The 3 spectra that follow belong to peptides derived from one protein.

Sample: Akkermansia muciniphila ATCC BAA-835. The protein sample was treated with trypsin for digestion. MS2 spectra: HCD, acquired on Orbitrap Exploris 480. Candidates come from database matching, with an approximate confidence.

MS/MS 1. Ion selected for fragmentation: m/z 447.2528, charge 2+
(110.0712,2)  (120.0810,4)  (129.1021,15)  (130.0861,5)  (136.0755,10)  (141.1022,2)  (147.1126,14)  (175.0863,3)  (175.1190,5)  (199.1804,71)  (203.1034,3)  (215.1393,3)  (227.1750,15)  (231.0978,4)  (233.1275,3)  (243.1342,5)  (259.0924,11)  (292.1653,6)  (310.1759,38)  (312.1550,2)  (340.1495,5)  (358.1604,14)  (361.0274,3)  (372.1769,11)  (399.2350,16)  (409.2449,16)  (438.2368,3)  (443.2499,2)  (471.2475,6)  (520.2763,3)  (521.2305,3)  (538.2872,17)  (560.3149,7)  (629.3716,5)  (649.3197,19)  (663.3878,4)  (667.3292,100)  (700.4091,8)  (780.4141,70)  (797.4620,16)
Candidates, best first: {"LLEEVYK": 0.99}
Peak labels: 129.1021 is y1-H2O; 130.0861 is y1-NH3; 136.0755 is immonium Y; 147.1126 is y1; 199.1804 is a2; 215.1393 is int(LE-CO); 227.1750 is b2; 231.0978 is int(EE-CO); 243.1342 is int(LE); 259.0924 is int(EE); 292.1653 is y2-H2O; 310.1759 is y2; 340.1495 is int(EEV-H2O); 358.1604 is int(EEV); 372.1769 is int(LEE); 409.2449 is y3; 471.2475 is int(LEEV); 520.2763 is y4-H2O; 538.2872 is y4; 649.3197 is y5-H2O; 667.3292 is y5; 780.4141 is y6

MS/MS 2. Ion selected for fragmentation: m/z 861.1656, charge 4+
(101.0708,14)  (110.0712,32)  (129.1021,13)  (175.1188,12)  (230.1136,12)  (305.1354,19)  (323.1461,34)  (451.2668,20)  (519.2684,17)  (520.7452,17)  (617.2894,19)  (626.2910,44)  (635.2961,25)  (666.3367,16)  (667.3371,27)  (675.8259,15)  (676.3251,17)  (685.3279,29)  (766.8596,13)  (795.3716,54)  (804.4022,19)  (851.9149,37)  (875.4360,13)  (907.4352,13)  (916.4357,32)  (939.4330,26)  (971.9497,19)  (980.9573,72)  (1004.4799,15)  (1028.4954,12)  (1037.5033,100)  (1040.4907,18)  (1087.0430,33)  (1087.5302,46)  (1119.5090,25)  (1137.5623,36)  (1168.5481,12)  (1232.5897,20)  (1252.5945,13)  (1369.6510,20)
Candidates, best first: {"GQHPVFGTDTQTVLEEIGYHLDEAHTDLYR": 0.99}
Peak labels: 101.0708 is immonium Q; 110.0712 is immonium H; 175.1188 is y1; 230.1136 is int(TQ); 305.1354 is b3-H2O; 323.1461 is b3; 451.2668 is y3; 519.2684 is b5; 520.7452 is b10^2+; 617.2894 is int(PVFGTD); 626.2910 is b12-H2O^2+; 635.2961 is b12^2+; 666.3367 is b6; 667.3371 is y5; 675.8259 is b13-H2O^2+; 676.3251 is b13-NH3^2+; 685.3279 is y11^2+; 766.8596 is y12^2+; 795.3716 is y13^2+; 804.4022 is y6; 851.9149 is y14^2+; 875.4360 is y7; 907.4352 is y15-H2O^2+; 916.4357 is y15^2+; 939.4330 is b9; 971.9497 is y16-H2O^2+; 980.9573 is y16^2+; 1004.4799 is y8; 1028.4954 is b19-NH3^2+; 1037.5033 is y17^2+; 1040.4907 is b10; 1087.0430 is y18^2+; 1119.5090 is y9; 1137.5623 is y19^2+; 1168.5481 is b11; 1232.5897 is y10; 1369.6510 is y11

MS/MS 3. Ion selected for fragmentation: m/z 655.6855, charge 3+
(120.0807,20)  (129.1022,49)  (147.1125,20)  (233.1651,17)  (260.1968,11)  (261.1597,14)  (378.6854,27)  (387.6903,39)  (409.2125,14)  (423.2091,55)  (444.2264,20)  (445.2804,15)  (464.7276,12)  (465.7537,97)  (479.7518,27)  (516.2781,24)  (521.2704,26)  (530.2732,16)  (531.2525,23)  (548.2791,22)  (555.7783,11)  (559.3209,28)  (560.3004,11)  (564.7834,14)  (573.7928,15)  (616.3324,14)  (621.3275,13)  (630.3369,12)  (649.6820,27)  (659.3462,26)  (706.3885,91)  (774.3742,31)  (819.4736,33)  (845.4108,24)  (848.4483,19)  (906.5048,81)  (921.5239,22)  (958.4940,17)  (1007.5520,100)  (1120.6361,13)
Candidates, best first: {"TRDASKDALTSIFNGQIK": 0.99}
Peak labels: 120.0807 is immonium F; 129.1022 is y1-H2O; 147.1125 is y1; 233.1651 is int(IF-CO); 260.1968 is y2; 261.1597 is int(IF); 378.6854 is b7-H2O^2+; 387.6903 is b7^2+; 423.2091 is b8^2+; 445.2804 is y4; 479.7518 is b9^2+; 521.2704 is b10-H2O^2+; 530.2732 is b10^2+; 531.2525 is b5; 559.3209 is y5; 564.7834 is b11-H2O^2+; 573.7928 is b11^2+; 621.3275 is b12-H2O^2+; 630.3369 is b12^2+; 649.6820 is prec-H2O^3+; 659.3462 is b6; 706.3885 is y6; 774.3742 is b7; 819.4736 is y7; 845.4108 is b8; 906.5048 is y8; 958.4940 is b9; 1007.5520 is y9; 1120.6361 is y10

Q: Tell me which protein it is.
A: Glutamine amidotransferase class-II (Amuc_0458, B2UNI4).

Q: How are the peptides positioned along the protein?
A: TRDASKDALTSIFNGQIK (71-88), GQHPVFGTDTQTVLEEIGYHLDEAHTDLYR (171-200), LLEEVYK (531-537).

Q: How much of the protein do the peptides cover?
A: 55/639 residues (9%).